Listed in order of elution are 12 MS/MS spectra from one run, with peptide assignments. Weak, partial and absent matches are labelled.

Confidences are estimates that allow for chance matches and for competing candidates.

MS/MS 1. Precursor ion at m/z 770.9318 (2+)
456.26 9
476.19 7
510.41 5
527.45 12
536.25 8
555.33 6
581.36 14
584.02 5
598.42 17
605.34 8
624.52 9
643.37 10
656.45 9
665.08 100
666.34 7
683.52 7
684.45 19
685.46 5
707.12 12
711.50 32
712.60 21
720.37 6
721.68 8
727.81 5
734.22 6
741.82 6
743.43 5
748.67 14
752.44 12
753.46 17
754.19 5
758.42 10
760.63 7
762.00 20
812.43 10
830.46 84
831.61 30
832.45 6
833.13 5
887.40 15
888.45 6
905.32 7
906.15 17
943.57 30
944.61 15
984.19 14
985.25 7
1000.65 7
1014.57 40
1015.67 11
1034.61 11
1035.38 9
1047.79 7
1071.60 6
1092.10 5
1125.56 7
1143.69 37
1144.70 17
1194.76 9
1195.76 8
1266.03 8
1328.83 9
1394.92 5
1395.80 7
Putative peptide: VIK[+57.0215]EALPKEEAEK (75%)
What each peak is: y4 = 476.19 | b4-NH3 = 510.41 | b4 = 527.45 | b5-NH3 = 581.36 | b5 = 598.42 | y5 = 605.34 | y11++ = 665.08 | a6 = 683.52 | b6 = 711.50 | y12++ = 721.68 | precursor-H2O++ = 762.00 | y7-H2O = 812.43 | y7 = 830.46 | y7 isotope = 831.61 | y8 = 943.57 | y8 isotope = 944.61 | y9 = 1014.57 | y9 isotope = 1015.67 | b9-H2O = 1047.79 | y10-H2O = 1125.56 | y10 = 1143.69 | y10 isotope = 1144.70 | b10 = 1194.76 | b10 isotope = 1195.76 | y11 = 1328.83 | b12 = 1394.92

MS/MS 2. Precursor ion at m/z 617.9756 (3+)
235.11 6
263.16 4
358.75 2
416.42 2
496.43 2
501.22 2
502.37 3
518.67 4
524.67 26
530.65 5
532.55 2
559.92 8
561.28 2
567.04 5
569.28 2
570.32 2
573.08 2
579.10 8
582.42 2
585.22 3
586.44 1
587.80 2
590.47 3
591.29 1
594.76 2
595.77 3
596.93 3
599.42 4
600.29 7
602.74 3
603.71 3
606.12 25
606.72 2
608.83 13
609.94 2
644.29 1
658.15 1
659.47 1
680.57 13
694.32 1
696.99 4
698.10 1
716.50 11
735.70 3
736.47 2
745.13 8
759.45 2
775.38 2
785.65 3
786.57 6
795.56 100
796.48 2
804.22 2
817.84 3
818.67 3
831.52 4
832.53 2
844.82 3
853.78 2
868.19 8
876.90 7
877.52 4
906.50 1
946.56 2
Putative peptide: VYTEDGKIDN[+0.9840]GYIHVK (99%)
Intensity explained: 53%
What each peak is: a2 = 235.11 | b2 = 263.16 | y4 = 496.43 | y14-H2O+++ = 524.67 | b10-H2O++ = 559.92 | y12++ = 680.57 | y6 = 716.50 | y13++ = 745.13 | y14++ = 795.56 | y7 = 831.52 | y7 isotope = 832.53 | y15++ = 876.90 | y8 = 946.56

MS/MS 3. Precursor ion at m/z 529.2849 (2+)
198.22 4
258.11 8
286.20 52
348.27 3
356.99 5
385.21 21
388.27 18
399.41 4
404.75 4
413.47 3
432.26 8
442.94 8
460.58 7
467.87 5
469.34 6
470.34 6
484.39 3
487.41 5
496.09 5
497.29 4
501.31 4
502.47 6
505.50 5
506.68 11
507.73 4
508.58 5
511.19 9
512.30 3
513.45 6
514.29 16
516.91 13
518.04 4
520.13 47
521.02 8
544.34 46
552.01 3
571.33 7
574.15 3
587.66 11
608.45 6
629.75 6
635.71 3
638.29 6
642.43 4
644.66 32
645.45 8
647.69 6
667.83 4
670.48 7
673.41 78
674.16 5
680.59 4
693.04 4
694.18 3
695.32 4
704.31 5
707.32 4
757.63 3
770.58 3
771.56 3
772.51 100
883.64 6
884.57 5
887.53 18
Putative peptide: [+57.0215]-IDVEGVNVR (85%)
Intensity explained: 61%
What each peak is: a2 = 258.11 | b2 = 286.20 | b3 = 385.21 | y3 = 388.27 | y4-H2O = 469.34 | y4 = 487.41 | b4 = 514.29 | precursor-H2O++ = 520.13 | y5 = 544.34 | b5 = 571.33 | a6 = 642.43 | b6 = 670.48 | y6 = 673.41 | y7 = 772.51 | b8 = 883.64 | y8 = 887.53

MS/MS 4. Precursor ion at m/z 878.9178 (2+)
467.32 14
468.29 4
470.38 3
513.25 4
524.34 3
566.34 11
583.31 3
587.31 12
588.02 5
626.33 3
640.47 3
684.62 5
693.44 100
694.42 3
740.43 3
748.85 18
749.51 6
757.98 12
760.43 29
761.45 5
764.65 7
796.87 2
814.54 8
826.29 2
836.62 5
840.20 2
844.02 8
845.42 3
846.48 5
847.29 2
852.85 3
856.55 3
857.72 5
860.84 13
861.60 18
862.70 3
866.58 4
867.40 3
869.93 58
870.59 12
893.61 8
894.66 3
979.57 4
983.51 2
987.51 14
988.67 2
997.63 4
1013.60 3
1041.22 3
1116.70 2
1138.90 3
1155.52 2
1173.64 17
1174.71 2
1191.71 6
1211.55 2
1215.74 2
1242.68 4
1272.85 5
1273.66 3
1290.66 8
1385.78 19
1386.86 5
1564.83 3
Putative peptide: EIEPDWNIH[+57.0215]VYER (90%)
Intensity explained: 65%
What each peak is: y3 = 467.32 | y3 isotope = 468.29 | y4 or b5-H2O = 566.34 | y8++ = 587.31 | y10++ = 693.44 | y11-H2O++ = 748.85 | y11++ = 757.98 | y5 = 760.43 | y5 isotope = 761.45 | y12++ = 814.54 | precursor-H2O++ = 869.93 | b8-H2O = 979.57 | y7 = 987.51 | y7 isotope = 988.67 | b8 = 997.63 | y8 = 1173.64 | b9 = 1191.71 | b10 = 1290.66 | y10 = 1385.78 | y10 isotope = 1386.86 | b12-H2O = 1564.83

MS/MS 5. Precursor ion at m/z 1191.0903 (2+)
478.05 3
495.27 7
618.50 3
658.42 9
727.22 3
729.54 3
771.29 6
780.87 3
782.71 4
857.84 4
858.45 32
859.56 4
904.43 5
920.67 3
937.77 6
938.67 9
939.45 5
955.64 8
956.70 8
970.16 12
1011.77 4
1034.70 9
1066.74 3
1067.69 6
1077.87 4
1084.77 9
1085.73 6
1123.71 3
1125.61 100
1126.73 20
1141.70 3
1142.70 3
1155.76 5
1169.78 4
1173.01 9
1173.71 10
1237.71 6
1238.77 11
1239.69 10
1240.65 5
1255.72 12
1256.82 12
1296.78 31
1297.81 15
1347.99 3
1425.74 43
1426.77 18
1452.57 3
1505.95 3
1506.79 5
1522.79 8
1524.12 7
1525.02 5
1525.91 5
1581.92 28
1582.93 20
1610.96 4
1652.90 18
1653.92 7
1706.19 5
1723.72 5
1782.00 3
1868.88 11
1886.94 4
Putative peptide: IINATSQAGVEGN[+0.9840]PGLSLYC[+57.0215]STK (95%)
Intensity explained: 47%
What each peak is: y5 = 658.42 | y6 = 771.29 | b8-NH3 = 782.71 | y7 = 858.45 | y7 isotope = 859.56 | b10-H2O = 937.77 | b10-NH3 = 938.67 | b10 = 955.64 | b11-H2O = 1066.74 | b11-NH3 = 1067.69 | b11 = 1084.77 | b11 isotope = 1085.73 | b12-H2O = 1123.71 | y10 = 1125.61 | y10 isotope = 1126.73 | b12 = 1141.70 | b13-H2O = 1238.77 | b13 = 1256.82 | b16-H2O = 1505.95 | b16-NH3 = 1506.79 | b16 = 1524.12 | b16 isotope = 1525.02 | y14 = 1525.91 | b17 = 1610.96 | b18-H2O = 1706.19 | y17 = 1782.00 | y18 = 1868.88 | b19 = 1886.94

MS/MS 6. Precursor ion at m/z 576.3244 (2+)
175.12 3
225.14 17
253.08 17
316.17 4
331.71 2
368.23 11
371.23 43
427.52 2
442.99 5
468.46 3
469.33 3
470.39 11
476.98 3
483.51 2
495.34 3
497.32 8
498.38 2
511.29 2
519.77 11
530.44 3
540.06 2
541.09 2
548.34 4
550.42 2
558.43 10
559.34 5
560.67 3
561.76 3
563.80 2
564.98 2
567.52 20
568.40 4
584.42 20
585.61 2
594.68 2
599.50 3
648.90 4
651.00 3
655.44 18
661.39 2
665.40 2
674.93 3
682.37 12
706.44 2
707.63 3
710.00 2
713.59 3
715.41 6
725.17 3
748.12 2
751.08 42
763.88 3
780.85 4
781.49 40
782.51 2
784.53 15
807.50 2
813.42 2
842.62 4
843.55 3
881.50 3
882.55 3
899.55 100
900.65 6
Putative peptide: [+26.0157]-ILDEANVPVR (75%)
What each peak is: y1 = 175.12 | a2 = 225.14 | b2 = 253.08 | b3 = 368.23 | y3 = 371.23 | a4 = 469.33 | y4 = 470.39 | b4 = 497.32 | b4 isotope = 498.38 | b5-H2O = 550.42 | precursor-H2O++ = 567.52 | y5 = 584.42 | y5 isotope = 585.61 | y6 = 655.44 | b6-NH3 = 665.40 | b6 = 682.37 | b7 = 781.49 | b7 isotope = 782.51 | y7 = 784.53 | y8-H2O = 881.50 | y8-NH3 = 882.55 | y8 = 899.55 | y8 isotope = 900.65

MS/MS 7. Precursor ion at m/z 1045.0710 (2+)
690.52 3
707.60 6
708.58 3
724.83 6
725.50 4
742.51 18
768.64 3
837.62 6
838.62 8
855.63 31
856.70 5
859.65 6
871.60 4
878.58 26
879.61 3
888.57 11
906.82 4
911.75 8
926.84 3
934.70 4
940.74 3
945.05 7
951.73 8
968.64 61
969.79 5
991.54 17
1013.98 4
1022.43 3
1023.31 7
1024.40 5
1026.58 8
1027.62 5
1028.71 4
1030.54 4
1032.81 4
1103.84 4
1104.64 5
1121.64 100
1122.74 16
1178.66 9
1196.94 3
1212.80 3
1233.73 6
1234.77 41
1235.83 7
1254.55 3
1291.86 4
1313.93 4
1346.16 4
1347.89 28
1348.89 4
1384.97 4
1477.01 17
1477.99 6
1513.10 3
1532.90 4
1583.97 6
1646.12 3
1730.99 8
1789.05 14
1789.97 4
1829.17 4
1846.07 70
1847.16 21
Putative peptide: SLINK[+57.0215]EILPFTAQAFDPK (55%); [+57.0215]-SLINKEILPFTAQAFDPK (10%)
The peaks do not settle the modification site.
What each peak is (best match): b6-NH3 = 725.50 | b6 = 742.51 | b7-H2O = 837.62 | b7-NH3 = 838.62 | b7 = 855.63 | b7 isotope = 856.70 | y15++ = 888.57 | a8 = 940.74 | b8-NH3 = 951.73 | b8 = 968.64 | b8 isotope = 969.79 | y10-NH3 = 1104.64 | y10 = 1121.64 | y10 isotope = 1122.74 | b10 = 1212.80 | y11 = 1234.77 | y11 isotope = 1235.83 | b11 = 1313.93 | y12 = 1347.89 | y12 isotope = 1348.89 | b12 = 1384.97 | y13 = 1477.01 | y13 isotope = 1477.99 | b14 = 1583.97 | b15 = 1730.99 | b16-NH3 = 1829.17 | b16 = 1846.07 | b16 isotope = 1847.16

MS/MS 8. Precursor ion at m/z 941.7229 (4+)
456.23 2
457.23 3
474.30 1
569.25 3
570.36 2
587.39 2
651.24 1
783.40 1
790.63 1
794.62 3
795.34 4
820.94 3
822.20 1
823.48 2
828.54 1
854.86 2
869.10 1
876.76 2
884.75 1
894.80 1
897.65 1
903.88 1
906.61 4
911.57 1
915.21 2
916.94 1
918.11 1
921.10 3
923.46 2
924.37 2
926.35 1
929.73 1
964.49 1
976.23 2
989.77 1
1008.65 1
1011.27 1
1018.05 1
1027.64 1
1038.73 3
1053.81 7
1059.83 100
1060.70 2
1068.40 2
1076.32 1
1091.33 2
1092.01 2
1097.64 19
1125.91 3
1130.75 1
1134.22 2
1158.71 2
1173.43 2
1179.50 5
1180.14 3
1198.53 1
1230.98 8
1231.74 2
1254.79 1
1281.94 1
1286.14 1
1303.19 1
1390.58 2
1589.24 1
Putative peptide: QVFVIPGNEAM[+15.9949]TPIAEVHTEISEPDHQAILDFAK picked at isotope +1 (40%); QVFVIPGNEAM[+15.9949]TPIAEVHTEISEPDHQ[+0.9840]AILDFAK (35%)
The extra dalton could be deamidation or an isotope peak.
What each peak is (best match): b4-NH3 = 457.23 | b5-H2O = 569.25 | y22+++ = 820.94 | b10-NH3 = 1038.73 | y29+++ = 1059.83 | y30+++ = 1097.64 | y20++ = 1125.91 | y32+++ = 1179.50 | y22++ = 1230.98

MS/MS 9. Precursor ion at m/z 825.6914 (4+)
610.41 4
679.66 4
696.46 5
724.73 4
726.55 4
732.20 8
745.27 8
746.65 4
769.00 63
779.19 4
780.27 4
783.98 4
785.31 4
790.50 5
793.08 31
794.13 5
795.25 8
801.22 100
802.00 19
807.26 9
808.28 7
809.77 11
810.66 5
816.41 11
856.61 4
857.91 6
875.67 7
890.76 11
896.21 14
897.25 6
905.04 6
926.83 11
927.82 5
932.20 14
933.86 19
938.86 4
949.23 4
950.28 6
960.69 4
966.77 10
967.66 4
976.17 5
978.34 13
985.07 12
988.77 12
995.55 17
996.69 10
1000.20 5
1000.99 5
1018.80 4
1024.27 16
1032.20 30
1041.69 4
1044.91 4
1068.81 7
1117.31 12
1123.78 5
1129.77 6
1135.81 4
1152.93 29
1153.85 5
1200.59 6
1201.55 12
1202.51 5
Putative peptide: unknown

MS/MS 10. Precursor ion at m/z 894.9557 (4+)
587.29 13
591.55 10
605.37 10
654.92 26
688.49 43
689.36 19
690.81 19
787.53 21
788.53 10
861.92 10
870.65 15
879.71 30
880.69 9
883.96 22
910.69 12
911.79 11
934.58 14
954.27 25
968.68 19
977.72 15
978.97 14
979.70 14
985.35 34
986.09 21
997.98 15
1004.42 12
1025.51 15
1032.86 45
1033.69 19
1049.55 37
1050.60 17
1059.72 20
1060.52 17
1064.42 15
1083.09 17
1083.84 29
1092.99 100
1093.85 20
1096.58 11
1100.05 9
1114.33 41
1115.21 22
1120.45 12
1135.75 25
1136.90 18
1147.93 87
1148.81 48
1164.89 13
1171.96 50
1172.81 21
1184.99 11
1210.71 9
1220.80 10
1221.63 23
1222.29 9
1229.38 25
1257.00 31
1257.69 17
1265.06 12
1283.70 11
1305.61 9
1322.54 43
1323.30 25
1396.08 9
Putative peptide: LMVDMAH[+57.0215]IAGLVAAGLHPNPVEYADFVTTTTHK (30%); LMVDM[+57.0215]AHIAGLVAAGLHPNPVEYADFVTTTTHK (15%); LM[+57.0215]VDMAHIAGLVAAGLHPNPVEYADFVTTTTHK (10%); LMVD[+57.0215]MAHIAGLVAAGLHPNPVEYADFVTTTTHK (10%)
The peaks do not settle the modification site.
What each peak is (best match): y5 = 587.29 | b11++ = 605.37 | b12++ = 654.92 | y6 = 688.49 | y6 isotope = 689.36 | y7 = 787.53 | y7 isotope = 788.53 | b17-H2O++ or y25+++ = 870.65 | b17++ = 879.71 | y16++ = 910.69 | y8 = 934.58 | b8 = 968.68 | b19++ = 985.35 | y9 = 1049.55 | y9 isotope = 1050.60 | y19++ = 1064.42 | b21++ = 1083.09 | b10 = 1096.58 | y10 = 1120.45 | b22++ = 1147.93 | y22++ = 1184.99 | b23++ = 1229.38 | b24++ = 1265.06 | y11 = 1283.70 | y25++ = 1305.61 | b25++ = 1322.54 | b26++ = 1396.08

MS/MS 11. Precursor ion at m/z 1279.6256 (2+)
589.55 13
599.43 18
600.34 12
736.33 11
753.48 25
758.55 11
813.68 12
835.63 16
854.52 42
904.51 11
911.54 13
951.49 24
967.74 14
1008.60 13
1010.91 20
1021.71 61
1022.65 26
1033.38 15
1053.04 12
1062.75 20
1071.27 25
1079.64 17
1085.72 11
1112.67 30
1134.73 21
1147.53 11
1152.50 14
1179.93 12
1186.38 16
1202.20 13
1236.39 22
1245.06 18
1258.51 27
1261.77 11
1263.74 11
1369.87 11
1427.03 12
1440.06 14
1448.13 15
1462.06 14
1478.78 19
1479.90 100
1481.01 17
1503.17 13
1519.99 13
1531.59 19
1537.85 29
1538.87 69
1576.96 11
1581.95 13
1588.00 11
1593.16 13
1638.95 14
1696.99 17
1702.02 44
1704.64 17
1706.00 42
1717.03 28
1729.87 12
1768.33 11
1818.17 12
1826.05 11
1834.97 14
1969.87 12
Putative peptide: [+26.0157]-AGLFLAMQYPSEITGVTNADFMR (40%)
What each peak is: b6 = 599.43 | y6 = 753.48 | y7 = 854.52 | b9 = 1021.71 | b9 isotope = 1022.65 | y14 = 1537.85 | b15-H2O = 1588.00

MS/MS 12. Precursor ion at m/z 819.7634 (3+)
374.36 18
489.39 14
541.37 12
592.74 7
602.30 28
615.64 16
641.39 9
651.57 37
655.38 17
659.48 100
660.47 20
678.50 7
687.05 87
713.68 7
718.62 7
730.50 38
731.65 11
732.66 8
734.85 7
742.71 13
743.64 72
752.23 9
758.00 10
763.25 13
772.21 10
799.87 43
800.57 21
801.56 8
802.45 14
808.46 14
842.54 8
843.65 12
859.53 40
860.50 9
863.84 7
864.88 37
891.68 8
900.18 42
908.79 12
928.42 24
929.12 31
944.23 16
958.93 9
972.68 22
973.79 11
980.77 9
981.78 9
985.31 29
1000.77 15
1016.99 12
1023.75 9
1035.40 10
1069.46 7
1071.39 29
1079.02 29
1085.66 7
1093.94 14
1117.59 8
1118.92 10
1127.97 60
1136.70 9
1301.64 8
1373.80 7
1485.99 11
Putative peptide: SVDPAANPYMALAAILEAGLD[+57.0215]GIK (50%); SVDPAANPYMALAAILEAGLDGIK[+57.0215] (20%)
The peaks do not settle the modification site.
What each peak is (best match): y4 = 489.39 | b6 = 541.37 | y5 = 602.30 | y6-H2O = 641.39 | b13++ = 651.57 | b7 = 655.38 | y6 = 659.48 | y6 isotope = 660.47 | b14++ = 687.05 | y7 = 730.50 | y7 isotope = 731.65 | b15++ = 743.64 | y15++ = 772.21 | b16++ = 799.87 | y8-NH3 = 842.54 | y8 = 859.53 | y8 isotope = 860.50 | b17++ = 864.88 | b18++ = 900.18 | b19++ = 928.42 | y9 = 972.68 | y9 isotope = 973.79 | b20++ = 985.31 | b21++ = 1071.39 | y21++ = 1079.02 | y10 = 1085.66 | b11 = 1117.59 | b13 = 1301.64

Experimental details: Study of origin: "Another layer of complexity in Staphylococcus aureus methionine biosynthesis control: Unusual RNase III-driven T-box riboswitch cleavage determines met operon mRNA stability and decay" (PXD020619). This one is from Staphylococcus aureus subsp. aureus str. Newman. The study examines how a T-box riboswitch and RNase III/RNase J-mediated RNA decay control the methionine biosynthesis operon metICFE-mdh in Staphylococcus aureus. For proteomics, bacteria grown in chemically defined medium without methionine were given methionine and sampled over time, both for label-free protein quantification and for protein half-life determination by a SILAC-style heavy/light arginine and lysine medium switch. Recorded for this sample: strain: Newman; material: cells; medium: chemically defined medium without methionine; treatment: methionine addition after methionine deprivation; dose: 10 mM methionine; time: 240 min after methionine addition; method: Orbitrap Elite, label-free. The digestion used trypsin. Note that fragmentation was by CID. MS2 resolution: low (0.5 m/z tolerance).